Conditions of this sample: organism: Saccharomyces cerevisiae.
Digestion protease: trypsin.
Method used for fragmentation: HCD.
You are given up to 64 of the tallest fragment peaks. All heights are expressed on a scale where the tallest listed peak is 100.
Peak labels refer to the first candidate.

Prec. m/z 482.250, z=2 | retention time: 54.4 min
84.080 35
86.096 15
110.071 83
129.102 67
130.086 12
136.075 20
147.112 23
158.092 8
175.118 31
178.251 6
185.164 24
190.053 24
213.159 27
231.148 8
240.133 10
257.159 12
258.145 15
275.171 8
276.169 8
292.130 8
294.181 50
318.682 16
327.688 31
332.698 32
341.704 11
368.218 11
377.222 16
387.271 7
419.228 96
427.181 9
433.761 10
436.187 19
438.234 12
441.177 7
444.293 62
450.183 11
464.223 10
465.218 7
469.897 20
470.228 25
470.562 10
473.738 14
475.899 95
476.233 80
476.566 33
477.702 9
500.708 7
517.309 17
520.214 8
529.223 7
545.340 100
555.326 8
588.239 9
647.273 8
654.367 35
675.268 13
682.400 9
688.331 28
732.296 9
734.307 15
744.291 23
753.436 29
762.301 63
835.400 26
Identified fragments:
147.11 y1
275.17 y2
438.23 y3
688.33 y5
835.40 y6
276.17 b2
129.10 y1-18
130.09 y1-17
257.16 y2-18
258.15 y2-17
473.74 precursor-17(2+)
84.08 imm. K-17
136.08 imm. Y
Assignment: KFSYYQK
Estimated probability: 90%
Alternative assignments: nothing close
Mods: none
Chemical formula: C47H66N10O12
Monoisotopic mass: 962.4862 Da
Precursor neutral mass: 962.485 Da
Order not shown by the fragments: S3-Y4